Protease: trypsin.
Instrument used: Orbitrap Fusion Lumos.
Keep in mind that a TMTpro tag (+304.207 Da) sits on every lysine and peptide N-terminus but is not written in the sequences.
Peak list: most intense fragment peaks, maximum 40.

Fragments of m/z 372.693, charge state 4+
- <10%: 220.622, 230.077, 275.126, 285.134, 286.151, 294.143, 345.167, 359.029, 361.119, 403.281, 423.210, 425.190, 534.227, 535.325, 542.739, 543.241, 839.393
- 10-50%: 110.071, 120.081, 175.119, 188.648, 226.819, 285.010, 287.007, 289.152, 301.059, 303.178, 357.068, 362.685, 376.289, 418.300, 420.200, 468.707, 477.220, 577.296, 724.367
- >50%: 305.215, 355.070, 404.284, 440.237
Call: VMNDFHHQR
Estimated probability: 0.99
Elemental formula: C58[13C]7H99N19[15N]2O17S; Bond coverage: 8 of 8; Order not fixed by the main ion series: none
Interpreted peaks: {"y1": 175.119, "y2": 303.178, "y3": 440.237, "y3^2": 220.622, "y4": 577.296, "y4^2": 289.152, "y5": 724.367, "y5^2": 362.685, "y6": 839.393, "y6^2": 420.200, "y7^2": 477.220, "y8^2": 542.739, "b1": 404.284, "b2": 535.325, "y2-NH3": 286.151, "y3-NH3": 423.210, "y7-NH3^2": 468.707, "y8-NH3^2": 534.227, "a1": 376.289, "internal-ND": 230.077, "internal-HH": 275.126, "internal-FH": 285.134, "internal-MND": 361.119, "Imm-H": 110.071, "Imm-F": 120.081, "intact tag": 305.215, "y8^2+i": 543.241}